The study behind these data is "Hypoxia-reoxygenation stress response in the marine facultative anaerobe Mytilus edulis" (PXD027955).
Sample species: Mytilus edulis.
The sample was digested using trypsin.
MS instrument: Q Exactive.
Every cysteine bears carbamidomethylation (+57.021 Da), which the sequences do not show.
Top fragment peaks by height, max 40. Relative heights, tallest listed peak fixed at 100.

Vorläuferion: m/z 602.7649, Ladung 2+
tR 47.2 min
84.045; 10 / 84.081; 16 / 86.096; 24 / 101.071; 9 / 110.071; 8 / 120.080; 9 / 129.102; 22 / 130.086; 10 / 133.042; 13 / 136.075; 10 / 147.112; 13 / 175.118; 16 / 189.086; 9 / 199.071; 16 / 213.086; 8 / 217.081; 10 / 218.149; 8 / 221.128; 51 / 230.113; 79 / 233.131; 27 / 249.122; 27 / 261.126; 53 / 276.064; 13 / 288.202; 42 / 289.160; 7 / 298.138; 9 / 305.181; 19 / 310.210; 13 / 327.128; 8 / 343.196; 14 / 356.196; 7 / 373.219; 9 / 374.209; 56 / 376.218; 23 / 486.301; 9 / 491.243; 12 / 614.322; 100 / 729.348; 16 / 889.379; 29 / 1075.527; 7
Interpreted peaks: 175.118 y1 +R | 288.202 y2 +L | 614.322 y5 +PND | 729.348 y6 +D | 889.379 y7 +C | 217.081 b2 +ES | 199.071 b2-H2O | 298.138 b3-H2O | 189.086 a2 | 327.128 internal DPN | 84.045 E-H2O immonium | 86.096 L/I immonium | 133.042 C(cam) immonium
Leading candidate: ESVCDPNDLR
Confidence: 0.99
Other possibilities: none
Theoretical neutral mass: 1203.5190 Da; Explained intensity: 36%; Bond coverage: 6 of 9; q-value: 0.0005; Taxon: Mytilus edulis; Neutral mass: 1203.515 Da; Order taken from the database: E1-S2, P6-D8